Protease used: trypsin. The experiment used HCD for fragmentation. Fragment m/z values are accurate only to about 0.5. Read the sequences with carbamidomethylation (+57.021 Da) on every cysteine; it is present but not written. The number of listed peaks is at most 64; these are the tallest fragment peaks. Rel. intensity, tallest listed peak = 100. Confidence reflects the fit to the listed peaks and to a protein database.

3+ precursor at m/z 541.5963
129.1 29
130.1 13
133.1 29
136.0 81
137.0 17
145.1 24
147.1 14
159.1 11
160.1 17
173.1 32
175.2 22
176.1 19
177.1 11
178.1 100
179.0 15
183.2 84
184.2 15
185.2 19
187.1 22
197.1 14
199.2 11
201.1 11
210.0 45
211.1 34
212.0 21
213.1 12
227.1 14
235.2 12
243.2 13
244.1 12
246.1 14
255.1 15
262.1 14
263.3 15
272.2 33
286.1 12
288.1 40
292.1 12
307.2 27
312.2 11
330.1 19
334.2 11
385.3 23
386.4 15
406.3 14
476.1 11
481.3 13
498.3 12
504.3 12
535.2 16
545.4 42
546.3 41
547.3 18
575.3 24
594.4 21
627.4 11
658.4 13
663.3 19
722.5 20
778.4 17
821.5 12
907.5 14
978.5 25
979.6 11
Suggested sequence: PLTADFAEDKEVCK (near certain, 99%)
Modifications: only the fixed ones | Chemical formula: C70H111N17O25S | Calculated mass: 1621.7658 Da | Backbone bonds with an ion: 10 of 13 | Peptide ends: one end was not made by the enzyme
Labelled peaks: y1-H2O 129.1, y1 147.1, a2 183.2, y2 307.2, b3 312.2, y3 406.3, b5 498.3, y4 535.2, b6-H2O 627.4, y5 663.3, y6 778.4, y7 907.5, y8 978.5, y8 isotope 979.6